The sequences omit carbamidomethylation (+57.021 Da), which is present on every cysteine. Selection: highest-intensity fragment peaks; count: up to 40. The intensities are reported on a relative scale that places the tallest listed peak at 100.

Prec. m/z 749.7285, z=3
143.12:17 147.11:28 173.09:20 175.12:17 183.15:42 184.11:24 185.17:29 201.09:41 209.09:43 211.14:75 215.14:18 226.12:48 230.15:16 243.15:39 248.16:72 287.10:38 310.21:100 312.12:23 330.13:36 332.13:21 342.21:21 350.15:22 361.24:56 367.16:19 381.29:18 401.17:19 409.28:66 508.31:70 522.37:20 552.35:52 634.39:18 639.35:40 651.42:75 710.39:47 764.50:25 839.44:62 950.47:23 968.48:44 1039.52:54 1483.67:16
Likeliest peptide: NKPLVVIGGGDSAAEEAMFLTK (confidence 99%)
Calculated mass: 2246.1617 Da | Precursor mass error: +0.9 ppm | Backbone bonds with an ion: 13 of 21 | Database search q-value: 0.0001 | Source protein: thioredoxin-disulfide reductase (NADPH) (MMYC01_205012, A0A175W129) | Residues: 524-545 | Taxon: Madurella mycetomatis | Precursor neutral mass: 2246.164 Da | Order taken from the database: N1-K2, P3-V5, G8-A13
Fragment assignments:
147.11 → y1
173.09 → internal AE-CO
183.15 → internal PL-CO
201.09 → internal AE
211.14 → internal PL
215.14 → internal LT
226.12 → b2-NH3
230.15 → y2-H2O
243.15 → b2
248.16 → y2
287.10 → internal GGGD
310.21 → internal PLV
312.12 → internal AEE-H2O
330.13 → internal AEE
332.13 → internal EAM
350.15 → internal AMF
361.24 → y3
401.17 → internal AAEE
409.28 → internal PLVV
508.31 → y4
522.37 → internal PLVVI
552.35 → b5
634.39 → b6-NH3
639.35 → y5
651.42 → b6
710.39 → y6
764.50 → b7
839.44 → y7
950.47 → y8-H2O
968.48 → y8
1039.52 → y9
1483.67 → y15

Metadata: Sample species: Madurella mycetomatis. Sample details: strain: MM55; material: mycelia; treatment: iron limitation; time: 7 days; medium: iron-deplete yeast nitrogen base with glucose and glutamine, pH 6.5; extract: SDS lysate, FASP tryptic digest. Protein cleavage by trypsin. MS/MS on Q Exactive, fragmentation by HCD.